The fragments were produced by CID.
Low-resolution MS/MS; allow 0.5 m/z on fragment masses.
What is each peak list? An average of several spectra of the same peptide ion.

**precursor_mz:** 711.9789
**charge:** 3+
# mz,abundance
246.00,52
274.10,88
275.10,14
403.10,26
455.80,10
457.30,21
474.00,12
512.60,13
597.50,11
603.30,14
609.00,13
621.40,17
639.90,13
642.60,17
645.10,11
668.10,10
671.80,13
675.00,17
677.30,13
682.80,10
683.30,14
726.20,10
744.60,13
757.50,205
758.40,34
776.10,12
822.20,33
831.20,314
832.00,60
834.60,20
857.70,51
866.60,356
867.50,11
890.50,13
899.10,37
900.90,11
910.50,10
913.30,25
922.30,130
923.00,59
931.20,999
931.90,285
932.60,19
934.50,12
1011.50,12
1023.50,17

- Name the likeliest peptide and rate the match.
  SWEAFTEM(ox)INHAEDFYK
Estimated probability: 99%

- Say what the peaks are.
  246.00 is a(2), 274.10 is b(2), 403.10 is b(3), 457.30 is y(3), 757.50 is y(12)^2, 831.20 is y(13)^2, 866.60 is y(14)^2, 913.30 is b(15)^2, 922.30 is y(15)-H2O^2 or y(15)-NH3^2, 931.20 is y(15)^2

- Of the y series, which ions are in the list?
  y3, y12, y13, y14 and y15.

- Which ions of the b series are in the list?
  b2, b3 and b15.

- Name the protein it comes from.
  Serine--tRNA ligase, cytoplasmic (SPAC29A4.15, O14018), residues 304 to 320.